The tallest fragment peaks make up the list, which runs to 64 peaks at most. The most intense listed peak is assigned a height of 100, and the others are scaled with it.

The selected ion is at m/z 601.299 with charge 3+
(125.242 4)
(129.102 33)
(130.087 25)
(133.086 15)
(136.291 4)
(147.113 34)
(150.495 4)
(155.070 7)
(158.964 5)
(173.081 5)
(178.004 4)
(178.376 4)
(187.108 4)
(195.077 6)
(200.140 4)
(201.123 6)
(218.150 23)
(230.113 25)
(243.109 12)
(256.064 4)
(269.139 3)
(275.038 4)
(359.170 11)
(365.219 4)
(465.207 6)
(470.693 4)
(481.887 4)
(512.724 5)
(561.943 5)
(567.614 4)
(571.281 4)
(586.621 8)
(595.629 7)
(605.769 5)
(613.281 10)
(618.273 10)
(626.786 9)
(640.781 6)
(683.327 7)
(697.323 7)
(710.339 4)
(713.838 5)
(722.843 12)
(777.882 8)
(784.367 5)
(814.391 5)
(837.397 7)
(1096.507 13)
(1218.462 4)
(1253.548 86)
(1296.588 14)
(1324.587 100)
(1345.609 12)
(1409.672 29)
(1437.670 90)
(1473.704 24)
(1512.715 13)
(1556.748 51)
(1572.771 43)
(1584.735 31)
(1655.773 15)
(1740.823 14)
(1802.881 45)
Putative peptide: TQVFNAGPSAIEALFAK and a calcium ion in place of two protons (+37.947 Da), position not fixed by the fragments, probability 90%
From protein: ABC uptake transporter, substrate-binding protein (NVIE_024150, A0A060HND3); Measured neutral mass: 1800.875 Da
Matched peaks: 129.102 (y_1-H2O), 130.087 (y_1-NH3), 147.113 (y_1), 200.140 (y_2-H2O), 201.123 (y_2-NH3), 218.150 (y_2), 230.113 (b_2), 243.109 (internal NAG), 365.219 (y_3), 567.614 (y_16 3+), 571.281 (y_11 2+), 777.882 (y_15-H2O 2+), 1253.548 (b_12), 1296.588 (a_13), 1324.587 (b_13), 1409.672 (a_14), 1437.670 (b_14), 1473.704 (y_14), 1556.748 (a_15), 1572.771 (y_15), 1584.735 (b_15), 1655.773 (b_16)

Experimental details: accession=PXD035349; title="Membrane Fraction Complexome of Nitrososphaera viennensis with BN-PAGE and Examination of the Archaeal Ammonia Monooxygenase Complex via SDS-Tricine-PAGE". Organism: Nitrososphaera viennensis EN76. Sample details: strain: EN76; material: membrane fraction; medium: freshwater medium with ammonium chloride and pyruvate; setting: continuous bioreactor culture; extract: n-dodecyl-beta-D-maltoside solubilised membrane proteins, gel bands. enzyme=trypsin. Data acquired on Q Exactive HF. Peaks come from MaxQuant's processed lists, in which most multiply charged fragments are given as 1+.